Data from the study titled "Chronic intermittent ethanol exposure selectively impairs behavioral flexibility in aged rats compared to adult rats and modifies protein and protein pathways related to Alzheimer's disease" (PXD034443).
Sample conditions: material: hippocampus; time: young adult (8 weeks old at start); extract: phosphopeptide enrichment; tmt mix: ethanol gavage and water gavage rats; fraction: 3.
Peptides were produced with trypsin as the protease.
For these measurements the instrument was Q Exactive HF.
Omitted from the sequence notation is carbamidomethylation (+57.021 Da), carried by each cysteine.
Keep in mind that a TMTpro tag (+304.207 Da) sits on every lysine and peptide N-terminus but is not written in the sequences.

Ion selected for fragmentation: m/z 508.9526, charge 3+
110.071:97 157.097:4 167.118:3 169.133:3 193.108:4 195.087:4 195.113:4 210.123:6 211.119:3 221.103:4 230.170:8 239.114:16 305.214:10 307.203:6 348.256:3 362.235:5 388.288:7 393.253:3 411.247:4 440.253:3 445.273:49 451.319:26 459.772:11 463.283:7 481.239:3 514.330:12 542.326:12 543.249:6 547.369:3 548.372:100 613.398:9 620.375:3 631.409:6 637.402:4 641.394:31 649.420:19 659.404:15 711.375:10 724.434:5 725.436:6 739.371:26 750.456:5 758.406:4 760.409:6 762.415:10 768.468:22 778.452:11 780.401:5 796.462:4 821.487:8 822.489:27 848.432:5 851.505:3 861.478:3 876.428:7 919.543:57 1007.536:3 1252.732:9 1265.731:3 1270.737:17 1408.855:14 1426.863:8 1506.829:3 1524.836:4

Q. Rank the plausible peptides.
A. GT[Phospho]PVHTPK
Estimated confidence: near certain

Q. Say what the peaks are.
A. imm H 110.07 | int. HT-CO 211.12 | int. HT-H2O 221.10 | int. HT 239.11 | cleaved tag 305.21 | b1 362.24 | b6-H3PO4++ 440.25 | b2-H3PO4 445.27 | y1 451.32 | b3-H3PO4 542.33 | b2 543.25 | y2 548.37 | y3-H2O 631.41 | b4-H3PO4 641.39 | y3 649.42 | a4 711.38 | b4 739.37 | y4-H2O 768.47 | b5-H3PO4 778.45 | a5 848.43 | b5 876.43 | prec 1524.84

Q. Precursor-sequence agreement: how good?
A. The theoretical m/z is 508.9526, which gives an error of +0.1 ppm.

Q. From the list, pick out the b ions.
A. b1, b2, b4 and b5.

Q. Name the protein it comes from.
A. Serine/threonine-protein kinase BRSK2 (Brsk2, D3ZML2), residues 447 to 454.

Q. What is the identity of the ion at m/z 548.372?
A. m/z 548.372 corresponds to y2, i.e. the last 2 residues (PK), charge 1+.